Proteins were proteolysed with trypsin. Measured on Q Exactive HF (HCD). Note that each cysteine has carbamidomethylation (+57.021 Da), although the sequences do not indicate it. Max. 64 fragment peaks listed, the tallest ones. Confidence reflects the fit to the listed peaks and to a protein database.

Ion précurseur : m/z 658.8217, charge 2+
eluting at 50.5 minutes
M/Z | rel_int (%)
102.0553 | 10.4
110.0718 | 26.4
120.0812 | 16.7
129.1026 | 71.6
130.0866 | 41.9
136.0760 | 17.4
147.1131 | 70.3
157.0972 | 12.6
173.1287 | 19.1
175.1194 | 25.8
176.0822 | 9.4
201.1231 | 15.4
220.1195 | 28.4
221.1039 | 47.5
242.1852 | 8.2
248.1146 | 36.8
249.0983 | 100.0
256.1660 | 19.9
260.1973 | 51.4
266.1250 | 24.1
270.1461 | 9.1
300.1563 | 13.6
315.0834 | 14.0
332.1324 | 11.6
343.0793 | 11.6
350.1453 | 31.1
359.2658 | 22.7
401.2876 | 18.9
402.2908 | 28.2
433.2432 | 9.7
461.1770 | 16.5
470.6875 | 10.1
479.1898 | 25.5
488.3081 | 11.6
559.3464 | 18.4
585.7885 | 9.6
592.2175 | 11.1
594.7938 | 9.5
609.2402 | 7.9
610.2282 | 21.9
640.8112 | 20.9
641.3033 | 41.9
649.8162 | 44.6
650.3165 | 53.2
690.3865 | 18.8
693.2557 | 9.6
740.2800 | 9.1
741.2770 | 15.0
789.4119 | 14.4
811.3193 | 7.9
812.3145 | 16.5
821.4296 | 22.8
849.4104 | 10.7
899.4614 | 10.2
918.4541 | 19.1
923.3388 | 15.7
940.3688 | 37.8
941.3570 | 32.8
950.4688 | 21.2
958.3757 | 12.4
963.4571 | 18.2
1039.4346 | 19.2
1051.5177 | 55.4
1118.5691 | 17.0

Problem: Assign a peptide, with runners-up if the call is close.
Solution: QHTEMMAEVLK (confident)

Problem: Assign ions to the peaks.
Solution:
immonium E	102.06
immonium H	110.07
y1-H2O	129.10
y1-NH3	130.09
y1	147.11
y2-H2O	242.19
b2-H2O	248.11
b2-NH3	249.10
y2	260.20
b2	266.13
int. AEV	300.16
b3-NH3	350.15
y3	359.27
b8-H2O(2+)	470.69
b4-NH3	479.19
y4	488.31
y5	559.35
y10-H2O(2+)	585.79
y10(2+)	594.79
b5-H2O	609.24
b5-NH3	610.23
p-H2O(2+)	649.82
p-H2O(2+) 13C	650.32
y6	690.39
b6-H2O	740.28
b6-NH3	741.28
b7-H2O	811.32
b7-NH3	812.31
y7	821.43
b8-H2O	940.37
b8-NH3	941.36
y8	950.47
b8	958.38
b9-H2O	1039.43
y9	1051.52

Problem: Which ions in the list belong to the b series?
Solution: b2 and b8.

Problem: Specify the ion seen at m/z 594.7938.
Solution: The annotation at m/z 594.7938 is y10(2+), which stands for the last 10 residues (HTEMMAEVLK), charge 2+.

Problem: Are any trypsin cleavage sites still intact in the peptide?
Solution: The peptide contains none.